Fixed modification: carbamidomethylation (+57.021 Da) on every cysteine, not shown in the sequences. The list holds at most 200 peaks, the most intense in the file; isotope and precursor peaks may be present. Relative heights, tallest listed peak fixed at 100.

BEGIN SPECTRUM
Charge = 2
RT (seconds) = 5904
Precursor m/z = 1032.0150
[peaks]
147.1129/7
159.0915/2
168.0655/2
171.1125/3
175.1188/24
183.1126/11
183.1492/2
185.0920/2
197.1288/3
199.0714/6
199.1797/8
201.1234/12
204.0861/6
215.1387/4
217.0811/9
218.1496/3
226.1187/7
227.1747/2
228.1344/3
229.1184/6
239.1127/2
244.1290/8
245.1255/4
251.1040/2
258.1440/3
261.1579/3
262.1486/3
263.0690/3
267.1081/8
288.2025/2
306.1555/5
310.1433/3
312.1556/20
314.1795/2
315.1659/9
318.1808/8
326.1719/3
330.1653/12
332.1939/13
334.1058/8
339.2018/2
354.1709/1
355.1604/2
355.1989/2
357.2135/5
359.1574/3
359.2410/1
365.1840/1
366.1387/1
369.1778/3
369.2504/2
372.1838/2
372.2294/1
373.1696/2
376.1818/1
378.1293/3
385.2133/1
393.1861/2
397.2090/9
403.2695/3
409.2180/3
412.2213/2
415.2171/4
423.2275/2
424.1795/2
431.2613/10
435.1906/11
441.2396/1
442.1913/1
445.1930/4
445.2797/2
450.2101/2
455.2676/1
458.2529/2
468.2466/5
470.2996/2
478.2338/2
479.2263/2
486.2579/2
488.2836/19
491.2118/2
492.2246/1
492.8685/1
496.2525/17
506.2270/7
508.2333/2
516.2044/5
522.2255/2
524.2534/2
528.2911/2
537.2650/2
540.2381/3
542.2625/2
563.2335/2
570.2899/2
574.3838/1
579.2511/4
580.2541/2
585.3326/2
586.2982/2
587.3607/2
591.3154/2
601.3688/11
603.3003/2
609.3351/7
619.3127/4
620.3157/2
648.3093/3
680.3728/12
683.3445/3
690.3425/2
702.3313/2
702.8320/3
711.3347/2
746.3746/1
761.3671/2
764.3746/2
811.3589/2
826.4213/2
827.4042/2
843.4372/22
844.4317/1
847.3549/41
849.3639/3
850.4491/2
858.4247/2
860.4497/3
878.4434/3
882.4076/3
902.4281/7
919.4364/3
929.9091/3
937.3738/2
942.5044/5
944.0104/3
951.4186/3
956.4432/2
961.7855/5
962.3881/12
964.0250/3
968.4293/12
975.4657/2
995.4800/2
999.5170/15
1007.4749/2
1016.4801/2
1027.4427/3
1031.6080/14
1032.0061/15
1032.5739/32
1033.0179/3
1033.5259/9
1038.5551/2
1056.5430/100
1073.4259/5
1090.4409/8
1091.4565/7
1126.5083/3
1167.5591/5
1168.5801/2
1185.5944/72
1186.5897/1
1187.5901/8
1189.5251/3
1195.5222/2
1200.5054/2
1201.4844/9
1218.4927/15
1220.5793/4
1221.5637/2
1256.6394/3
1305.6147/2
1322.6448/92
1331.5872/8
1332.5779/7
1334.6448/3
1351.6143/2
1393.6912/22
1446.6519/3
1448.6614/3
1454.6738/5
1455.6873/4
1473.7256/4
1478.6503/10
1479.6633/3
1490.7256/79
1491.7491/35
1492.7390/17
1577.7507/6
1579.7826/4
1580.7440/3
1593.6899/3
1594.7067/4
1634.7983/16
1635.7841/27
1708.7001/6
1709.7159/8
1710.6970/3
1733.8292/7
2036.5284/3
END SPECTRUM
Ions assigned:
- 1056.5430: y10
- 1322.6448: y12
- 1490.7256: y14
- 1185.5944: y11
- 175.1188: y1
- 843.4372: y7
- 1393.6912: y13
- 312.1556: b3-H2O
- 496.2525: y4
- 1634.7983: y16
- 1032.0061: parent++
- 999.5170: y9
- 201.1234: b2
- 330.1653: b3
- 680.3728: y6
- 183.1126: b2-H2O
- 217.0811: internal SE
- 244.1290: internal VGS
- 267.1081: internal HE
- 609.3351: y5
- 226.1187: internal VGS-H2O
- 1733.8292: y17
- 1577.7507: y15
- 199.0714: internal SE-H2O
- 229.1184: internal EV
- 1167.5591: y11-H2O
- 1454.6738: b15
- 468.2466: b5-H2O
- 306.1555: internal PAH
- 942.5044: y8
- 1455.6873: b15 isotope
- 1220.5793: b13
- 1473.7256: y14-NH3
- 245.1255: y2-NH3
- 878.4434: b9
- 262.1486: y2
- 409.2180: y3
- 975.4657: y19++
- 239.1127: internal HE-CO
- 185.0920: internal SP
- 1168.5801: y11-NH3
- 479.2263: y4-NH3
- 826.4213: y7-NH3
- 1305.6147: y12-NH3
- 1007.4749: b10
- 1038.5551: y10-H2O
- 486.2579: b5
- 858.4247: y17-H2O++
- 393.1861: internal SPAH
- 373.1696: internal SEVG
- 478.2338: y4-H2O
- 591.3154: y5-H2O
- 1186.5897: y11 isotope
Top hit: LSEVGSPAHEGGVYAISFSR
Certainty: high
Chemical formula: C91H139N25O30; Calculated mass: 2062.0120 Da; Precursor error: +1.7 ppm; Cleavages seen: 19 of 19; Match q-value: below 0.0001; Observed mass: 2062.015 Da; Order not shown by the fragments: none

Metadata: The sample was taken from Schistosoma mansoni. Recorded for this sample: material: male head; time: adult, 45 days after mouse infection; sex: male. Proteolysis: trypsin.